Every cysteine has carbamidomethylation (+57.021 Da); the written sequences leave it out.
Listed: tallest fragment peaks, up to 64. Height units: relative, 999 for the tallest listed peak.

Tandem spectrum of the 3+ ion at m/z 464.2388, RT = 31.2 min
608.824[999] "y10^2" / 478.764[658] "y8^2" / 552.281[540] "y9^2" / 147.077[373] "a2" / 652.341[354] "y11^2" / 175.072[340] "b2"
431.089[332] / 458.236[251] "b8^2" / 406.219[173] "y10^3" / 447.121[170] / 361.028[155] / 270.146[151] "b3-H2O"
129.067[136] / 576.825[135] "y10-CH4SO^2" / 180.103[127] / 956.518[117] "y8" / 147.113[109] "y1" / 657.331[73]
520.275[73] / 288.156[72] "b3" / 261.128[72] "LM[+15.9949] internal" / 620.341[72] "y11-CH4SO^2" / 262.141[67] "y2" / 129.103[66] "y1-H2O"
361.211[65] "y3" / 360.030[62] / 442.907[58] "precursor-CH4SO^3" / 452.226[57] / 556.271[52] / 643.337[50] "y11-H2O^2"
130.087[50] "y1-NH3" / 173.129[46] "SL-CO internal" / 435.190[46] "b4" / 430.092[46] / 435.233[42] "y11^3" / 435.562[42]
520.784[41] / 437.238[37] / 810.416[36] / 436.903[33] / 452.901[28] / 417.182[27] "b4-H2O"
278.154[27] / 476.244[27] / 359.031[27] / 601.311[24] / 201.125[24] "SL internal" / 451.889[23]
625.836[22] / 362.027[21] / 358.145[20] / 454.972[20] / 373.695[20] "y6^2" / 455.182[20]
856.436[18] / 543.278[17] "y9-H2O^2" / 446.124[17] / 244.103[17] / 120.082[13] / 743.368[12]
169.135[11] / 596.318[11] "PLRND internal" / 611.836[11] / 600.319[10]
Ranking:
* SSLM[+15.9949]PLRNDVDK, very high
Modified residues: oxidation on M4
Chemical formula: C57H99N17O21S
Monoisotopic mass: 1389.6922 Da
Matched intensity: 73%
Bond coverage: 9 of 11
From protein: Solute carrier family 2, facilitated glucose transporter member 12 (SLC2A12, Q8TD20)
Position in protein: 417-428
Precursor neutral mass: 1389.695 Da
Order not fixed by the main ion series: P5-L6, R7-N8

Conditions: organism=Homo sapiens. The protein sample was treated with trypsin for digestion. For these spectra the fragmentation method was HCD.